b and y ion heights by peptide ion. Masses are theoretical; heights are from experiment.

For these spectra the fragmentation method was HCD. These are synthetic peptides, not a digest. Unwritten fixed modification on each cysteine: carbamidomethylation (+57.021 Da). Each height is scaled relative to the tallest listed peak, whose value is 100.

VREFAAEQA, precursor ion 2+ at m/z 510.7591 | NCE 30
218.114/22% y(2)+
256.177/3% b(2)+
302.166/3% b(5)++
337.685/9% b(6)++
347.156/2% y(3)+
385.219/3% b(3)+
402.206/14% b(7)++
466.235/1% b(8)++
532.288/10% b(4)+
603.325/48% b(5)+
674.362/100% b(6)+
803.405/92% b(7)+
931.463/5% b(8)+

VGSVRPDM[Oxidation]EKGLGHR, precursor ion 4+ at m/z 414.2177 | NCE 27
157.097/5% b(2)+
175.119/5% y(1)+
270.156/2% y(5)++
334.204/2% y(6)++
369.199/4% y(3)+
470.914/2% y(12)+++
472.243/3% y(8)++
482.283/2% y(4)+
499.925/19% y(13)+++
518.932/100% y(14)+++
539.305/16% y(5)+
667.400/2% y(6)+

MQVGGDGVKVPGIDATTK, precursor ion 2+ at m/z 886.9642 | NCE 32
147.113/11% y(1)+
248.160/19% y(2)+
260.106/54% b(2)+
349.208/12% y(3)+
359.175/14% b(3)+
416.196/2% b(4)+
420.245/20% y(4)+
535.272/11% y(5)+
588.245/9% b(6)+
593.346/2% y(12)++
645.266/3% b(7)+
705.378/2% y(7)+
707.880/15% y(15)++
744.334/8% b(8)+
757.415/28% y(16)++
802.430/100% y(8)+
872.429/4% b(9)+
901.499/25% y(9)+
971.498/36% b(10)+
1029.594/19% y(10)+
1185.684/14% y(12)+
1238.656/2% b(13)+
1353.683/7% b(14)+
1414.754/11% y(15)+
1513.822/3% y(16)+